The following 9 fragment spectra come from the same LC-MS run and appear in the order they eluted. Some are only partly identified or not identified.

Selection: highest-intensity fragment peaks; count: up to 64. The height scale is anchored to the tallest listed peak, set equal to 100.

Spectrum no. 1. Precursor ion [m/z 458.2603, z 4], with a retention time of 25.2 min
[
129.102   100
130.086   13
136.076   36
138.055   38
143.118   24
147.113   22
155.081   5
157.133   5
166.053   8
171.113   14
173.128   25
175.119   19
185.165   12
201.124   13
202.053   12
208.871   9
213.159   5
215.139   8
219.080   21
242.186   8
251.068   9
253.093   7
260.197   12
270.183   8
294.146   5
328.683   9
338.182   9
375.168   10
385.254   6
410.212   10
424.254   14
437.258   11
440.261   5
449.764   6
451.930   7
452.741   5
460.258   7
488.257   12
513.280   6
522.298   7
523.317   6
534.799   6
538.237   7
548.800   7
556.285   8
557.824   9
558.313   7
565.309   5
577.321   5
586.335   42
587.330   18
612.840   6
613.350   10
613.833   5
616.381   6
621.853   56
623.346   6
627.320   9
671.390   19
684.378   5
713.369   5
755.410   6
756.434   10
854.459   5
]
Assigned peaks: y1 +K 147.113, y2 +L 260.197, y5 +KPM 616.381, y10²⁺ 557.824, y11²⁺ +G 586.335, y12²⁺ +A 621.853, y13²⁺ +V 671.390, y15²⁺ +GI 756.434, b2 +AM[Oxidation] 219.080, b4 +VG 375.168, b5 +I 488.257, b6 +V 587.330, y1-H2O 129.102, y1-NH3 130.086, y2-H2O 242.186, y11-H2O²⁺ 577.321, y12-H2O²⁺ 612.840, b2-CH4SO 155.081, b5-CH4SO 424.254, a5 460.258, VGI internal 270.183
Putative peptide: AM[Oxidation]VGIVAGGGRIDKPMLK at M+1 - 0.99

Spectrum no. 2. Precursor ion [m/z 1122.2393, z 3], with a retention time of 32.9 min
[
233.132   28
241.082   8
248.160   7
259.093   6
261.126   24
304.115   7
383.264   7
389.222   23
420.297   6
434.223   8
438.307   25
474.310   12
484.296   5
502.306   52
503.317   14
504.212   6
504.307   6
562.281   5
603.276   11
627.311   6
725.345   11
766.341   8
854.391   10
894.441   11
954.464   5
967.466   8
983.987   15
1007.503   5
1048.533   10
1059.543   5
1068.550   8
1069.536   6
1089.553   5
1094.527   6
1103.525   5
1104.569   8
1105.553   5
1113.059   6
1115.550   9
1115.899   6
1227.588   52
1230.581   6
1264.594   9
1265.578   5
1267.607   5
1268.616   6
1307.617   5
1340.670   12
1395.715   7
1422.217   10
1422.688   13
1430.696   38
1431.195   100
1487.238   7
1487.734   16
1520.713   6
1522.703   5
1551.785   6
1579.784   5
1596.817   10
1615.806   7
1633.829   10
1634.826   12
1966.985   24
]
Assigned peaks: y2 +TK 248.160, y4 +GE 434.223, y5 +Q 562.281, y6 +Y 725.345, y7 +E 854.391, y8 +I 967.466, y10 +PY 1227.588, y11 +L 1340.670, y13 +QK 1596.817, y17 1966.985, y17²⁺ 983.987, y24²⁺ 1431.195, y25²⁺ +I 1487.734, y26²⁺ +K 1551.785, b2 +M[Oxidation]L 261.126, b3 +K 389.222, b4 +I 502.306, b9 1105.553, b10 +Y 1268.616, b18²⁺ 1068.550, y13-NH3 1579.784, y24-NH3²⁺ 1422.688, b4-CH4SO 438.307, b4-H2O 484.296, b14-H2O 1633.829, b14-NH3 1634.826, b18-H2O²⁺ 1059.543, a2 233.132, a4 474.310, parent-H2O³⁺ 1115.550, parent-NH3³⁺ 1115.899, PGTDQK internal 627.311
Putative peptide: M[Oxidation]LKIPYEN[Deamidated]VYKPGTDQKLPYIEYQGETK at M+2 - 0.90

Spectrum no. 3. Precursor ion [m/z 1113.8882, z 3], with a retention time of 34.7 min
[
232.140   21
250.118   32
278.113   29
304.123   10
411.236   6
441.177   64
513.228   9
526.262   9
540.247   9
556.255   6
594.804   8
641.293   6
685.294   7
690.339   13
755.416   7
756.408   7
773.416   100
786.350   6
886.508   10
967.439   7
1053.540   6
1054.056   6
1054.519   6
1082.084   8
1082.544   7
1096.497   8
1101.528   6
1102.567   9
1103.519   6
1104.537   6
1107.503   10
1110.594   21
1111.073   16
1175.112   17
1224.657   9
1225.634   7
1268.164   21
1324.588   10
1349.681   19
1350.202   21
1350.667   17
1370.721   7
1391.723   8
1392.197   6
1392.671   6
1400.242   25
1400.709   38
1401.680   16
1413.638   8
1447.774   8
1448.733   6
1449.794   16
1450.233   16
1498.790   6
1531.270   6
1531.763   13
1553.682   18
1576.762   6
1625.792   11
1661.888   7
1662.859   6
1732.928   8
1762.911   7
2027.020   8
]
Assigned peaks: y7 773.416, y8 +I 886.508, y12 1370.721, y14 +YK 1661.888, y15 +A 1732.928, y19²⁺ 1082.084, y20²⁺ +G 1110.594, y21²⁺ +E 1175.112, y22²⁺ +V 1224.657, y23²⁺ +S 1268.164, y24²⁺ +Y 1349.681, y27²⁺ +YVT 1531.270, b2 +NY 278.113, b3 +Y 441.177, b4 +V 540.247, b5 +T 641.293, y7-H2O 755.416, y25-NH3²⁺ 1391.723, b6-H2O 786.350, a2 250.118, PANK internal 411.236, PANKD internal 526.262, y27²⁺ 13C 1531.763
Putative peptide: NYYVTYSVEGGPYLAYKENQLIPANKDTK at M+1 - 0.99

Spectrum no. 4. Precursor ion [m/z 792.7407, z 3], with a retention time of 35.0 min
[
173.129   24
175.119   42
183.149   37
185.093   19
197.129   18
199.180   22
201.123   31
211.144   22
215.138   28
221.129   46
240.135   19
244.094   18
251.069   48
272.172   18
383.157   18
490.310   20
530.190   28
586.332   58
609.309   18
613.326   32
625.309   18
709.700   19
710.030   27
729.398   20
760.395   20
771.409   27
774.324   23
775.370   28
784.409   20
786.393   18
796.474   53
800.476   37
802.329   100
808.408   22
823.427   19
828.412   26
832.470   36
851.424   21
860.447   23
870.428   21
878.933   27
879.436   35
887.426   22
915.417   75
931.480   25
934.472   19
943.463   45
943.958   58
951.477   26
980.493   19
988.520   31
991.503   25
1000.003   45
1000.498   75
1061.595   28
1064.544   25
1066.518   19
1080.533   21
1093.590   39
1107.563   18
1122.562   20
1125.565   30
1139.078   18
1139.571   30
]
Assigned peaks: y7 851.424, y10²⁺ +ARF 613.326, y14²⁺ 828.412, y15²⁺ +T 878.933, y17²⁺ +LE 1000.003, y18³⁺ +K 709.700, b4 490.310, b16²⁺ 943.463, b17²⁺ +N 1000.498, b18²⁺ +Q 1064.544, y8-H2O 980.493, y15-NH3²⁺ 870.428, b16-H2O²⁺ 934.472, b17-H2O²⁺ 991.503, a2 221.129, parent-H2O³⁺ 786.393, y18³⁺ 13C 710.030, y15²⁺ 13C 879.436, b16²⁺ 13C 943.958
Putative peptide: TFKLETAPFDARFPYTNQTK at M+1 - 0.85; something else - 0.15

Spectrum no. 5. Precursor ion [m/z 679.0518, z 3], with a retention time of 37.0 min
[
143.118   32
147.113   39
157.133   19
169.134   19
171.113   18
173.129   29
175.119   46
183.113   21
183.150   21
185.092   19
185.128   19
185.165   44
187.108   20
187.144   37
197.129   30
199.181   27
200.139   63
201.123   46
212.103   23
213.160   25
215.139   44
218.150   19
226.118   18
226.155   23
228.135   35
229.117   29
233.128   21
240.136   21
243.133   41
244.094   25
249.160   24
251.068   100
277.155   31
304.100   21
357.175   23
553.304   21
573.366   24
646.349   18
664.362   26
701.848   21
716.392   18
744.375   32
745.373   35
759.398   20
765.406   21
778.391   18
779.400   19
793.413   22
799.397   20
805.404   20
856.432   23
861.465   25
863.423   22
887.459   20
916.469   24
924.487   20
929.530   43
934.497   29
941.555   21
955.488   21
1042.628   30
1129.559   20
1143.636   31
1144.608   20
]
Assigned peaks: y1 +K 147.113, y2 +A 218.150, y5 +IEI 573.366, y8 +DQI 929.530, y9 +L 1042.628, b2 +NI 228.135, b6 664.362, b7 +N 778.391, b10²⁺ +LTL 553.304, y2-NH3 201.123, b6-H2O 646.349, a2 200.139, LDQ internal 357.175, b7 13C 779.400
Putative peptide: NIKHNGNLTLDQIIEIAK at M+1 - 0.80; something else - 0.20

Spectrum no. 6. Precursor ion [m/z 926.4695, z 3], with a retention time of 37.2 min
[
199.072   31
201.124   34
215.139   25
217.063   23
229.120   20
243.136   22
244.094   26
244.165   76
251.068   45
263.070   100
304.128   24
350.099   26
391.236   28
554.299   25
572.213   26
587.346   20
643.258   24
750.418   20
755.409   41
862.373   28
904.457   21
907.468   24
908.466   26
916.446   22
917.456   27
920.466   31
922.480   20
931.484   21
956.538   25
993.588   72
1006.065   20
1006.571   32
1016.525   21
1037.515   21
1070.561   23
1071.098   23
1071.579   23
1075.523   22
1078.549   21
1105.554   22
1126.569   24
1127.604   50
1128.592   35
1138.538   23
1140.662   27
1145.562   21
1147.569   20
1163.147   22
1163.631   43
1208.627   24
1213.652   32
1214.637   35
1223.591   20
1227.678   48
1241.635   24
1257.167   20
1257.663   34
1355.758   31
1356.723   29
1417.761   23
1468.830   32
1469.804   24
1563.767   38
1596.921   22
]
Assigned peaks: y2 +PK 244.165, y3 +F 391.236, y4 +Y 554.299, y8 993.588, y9 +F 1140.662, y10 +S 1227.678, y11 +Q 1355.758, y12 +I 1468.830, y13 +K 1596.921, y16²⁺ +ESV 956.538, y17²⁺ +V 1006.065, y19²⁺ +NE 1127.604, y20²⁺ +A 1163.147, y21²⁺ +T 1213.652, y22²⁺ +S 1257.167, b2 +M[Oxidation]D 263.070, b3 +S 350.099, b2-CH4SO 199.072, PTLKYF internal 750.418, y17²⁺ 13C 1006.571, y22²⁺ 13C 1257.663
Putative peptide: M[Oxidation]DSTANEVESVKIQSFPTLKYFPK at M+2 - 0.98

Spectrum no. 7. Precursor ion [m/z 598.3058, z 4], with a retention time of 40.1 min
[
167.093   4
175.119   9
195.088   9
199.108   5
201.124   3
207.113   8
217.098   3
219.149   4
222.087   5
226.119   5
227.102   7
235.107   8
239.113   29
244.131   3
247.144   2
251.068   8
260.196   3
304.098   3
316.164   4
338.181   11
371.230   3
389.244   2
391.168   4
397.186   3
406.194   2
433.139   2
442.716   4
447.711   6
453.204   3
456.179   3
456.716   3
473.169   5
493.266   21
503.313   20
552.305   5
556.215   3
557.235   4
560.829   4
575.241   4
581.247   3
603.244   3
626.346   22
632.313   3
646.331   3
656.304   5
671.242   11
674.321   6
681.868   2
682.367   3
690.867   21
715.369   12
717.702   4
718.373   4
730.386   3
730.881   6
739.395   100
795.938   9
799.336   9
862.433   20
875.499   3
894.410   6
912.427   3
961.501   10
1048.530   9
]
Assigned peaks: y1 +R 175.119, y8²⁺ 503.313, y9²⁺ +D 560.829, y10²⁺ +M 626.346, y11²⁺ +E 690.867, y12²⁺ +P 739.395, y12³⁺ 493.266, y13²⁺ +L 795.938, y16³⁺ +CDK 646.331, y18³⁺ +VD 717.702, b2 +TH 239.113, b3 +V 338.181, b4 +D 453.204, b5 +C 556.215, b6 +D 671.242, b7 +K 799.336, b8 +L 912.427, b8²⁺ 456.716, y7-NH3 875.499, y11-H2O²⁺ 681.868, y12-H2O²⁺ 730.386, y12-NH3²⁺ 730.881, b7-H2O²⁺ 391.168, b8-H2O 894.410, b8-H2O²⁺ 447.711, PE-CO internal 199.108, LS internal 201.124, PE internal 227.102, DK internal 244.131, VDCD internal 433.139, PEMD internal 473.169, y11-H2O²⁺ 13C 682.367
Putative peptide: THVDCDKLPEMDLSLFITRR at M+1 - 0.90

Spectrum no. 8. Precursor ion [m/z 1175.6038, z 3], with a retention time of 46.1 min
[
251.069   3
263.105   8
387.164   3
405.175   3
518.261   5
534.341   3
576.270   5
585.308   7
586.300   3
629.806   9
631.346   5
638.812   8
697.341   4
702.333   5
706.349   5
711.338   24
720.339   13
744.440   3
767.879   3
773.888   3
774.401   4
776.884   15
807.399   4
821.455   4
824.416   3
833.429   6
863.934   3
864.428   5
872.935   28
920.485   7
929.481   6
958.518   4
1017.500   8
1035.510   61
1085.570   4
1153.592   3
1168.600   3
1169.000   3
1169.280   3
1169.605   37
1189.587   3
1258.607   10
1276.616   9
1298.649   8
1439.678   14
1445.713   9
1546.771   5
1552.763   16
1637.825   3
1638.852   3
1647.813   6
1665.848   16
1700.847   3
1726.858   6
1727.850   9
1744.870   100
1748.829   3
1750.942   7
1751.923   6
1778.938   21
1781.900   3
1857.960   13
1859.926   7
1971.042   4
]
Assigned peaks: y4 534.341, y7 +TGE 821.455, y8 +H 958.518, y10 +PN 1169.605, y10²⁺ 585.308, y11 +E 1298.649, y12 +F 1445.713, y13 +T 1546.771, y13²⁺ 773.888, y14 +T 1647.813, y14²⁺ 824.416, y15 +P 1744.870, y15²⁺ 872.935, y16 +I 1857.960, y16²⁺ 929.481, y17 +I 1971.042, b6 706.349, b7 +T 807.399, b8 +L 920.485, b9 +D 1035.510, b9²⁺ 518.261, b11 +PG 1189.587, b12 +S 1276.616, b12²⁺ 638.812, b13 +Y 1439.678, b13²⁺ 720.339, b14 +L 1552.763, b14²⁺ 776.884, b15 +I 1665.848, b15²⁺ 833.429, b16 +I 1778.938, y15-H2O 1726.858, y15-NH3 1727.850, y15-H2O²⁺ 863.934, y15-NH3²⁺ 864.428, y29-H2O²⁺ 1638.852, b9-H2O 1017.500, b11-H2O²⁺ 586.300, b12-H2O 1258.607, b12-H2O²⁺ 629.806, b13-H2O²⁺ 711.338, b14-H2O²⁺ 767.879, b21-H2O²⁺ 1168.600, a16 1750.942, PGSY internal 405.175, PTTFE internal 576.270, PGSYLI internal 631.346
Putative peptide: EVTGRYTLDPGSYLIIPTTFEPNHTGEFIVR at M+2 - 0.99

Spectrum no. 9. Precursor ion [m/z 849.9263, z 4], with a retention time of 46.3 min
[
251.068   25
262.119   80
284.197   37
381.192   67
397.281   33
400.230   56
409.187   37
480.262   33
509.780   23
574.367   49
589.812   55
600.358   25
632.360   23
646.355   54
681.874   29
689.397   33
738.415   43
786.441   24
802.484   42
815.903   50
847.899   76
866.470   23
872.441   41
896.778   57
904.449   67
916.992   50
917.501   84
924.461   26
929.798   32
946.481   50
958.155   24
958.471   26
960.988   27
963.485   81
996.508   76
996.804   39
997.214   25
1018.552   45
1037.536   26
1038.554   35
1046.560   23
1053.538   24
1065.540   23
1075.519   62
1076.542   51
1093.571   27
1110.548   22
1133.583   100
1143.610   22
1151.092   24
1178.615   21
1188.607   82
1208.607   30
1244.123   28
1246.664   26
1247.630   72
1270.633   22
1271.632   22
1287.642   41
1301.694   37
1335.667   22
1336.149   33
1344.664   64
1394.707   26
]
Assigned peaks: y5 574.367, y6 +D 689.397, y7 +L 802.484, y8 +D 917.501, y9 +T 1018.552, y9²⁺ 509.780, y10 +D 1133.583, y11 +N 1247.630, y19²⁺ 1093.571, y20²⁺ +D 1151.092, y21²⁺ +D 1208.607, y22²⁺ +A 1244.123, y23²⁺ +S 1287.642, y24²⁺ +N 1344.664, y24³⁺ 896.778, y25³⁺ +V 929.798, y26³⁺ +T 963.485, y27³⁺ +V 996.508, b3 +GFG 262.119, b4 +F 409.187, y24-H2O²⁺ 1335.667, y24-NH3²⁺ 1336.149, a4 381.192
Putative peptide: GFGFVTVNSADDIQRAVEELNDTDLDGRTIK at M+1 - 0.98

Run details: Organism(s): Pocillopora acuta. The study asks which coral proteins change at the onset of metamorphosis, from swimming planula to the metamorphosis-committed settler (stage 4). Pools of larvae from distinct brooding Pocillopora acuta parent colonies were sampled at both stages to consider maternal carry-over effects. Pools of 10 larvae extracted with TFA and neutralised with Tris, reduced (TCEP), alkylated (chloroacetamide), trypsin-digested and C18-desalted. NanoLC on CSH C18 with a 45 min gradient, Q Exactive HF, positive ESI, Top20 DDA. Proteolysis was carried out with trypsin. Recorded with HCD fragmentation (instrument: Q Exactive HF).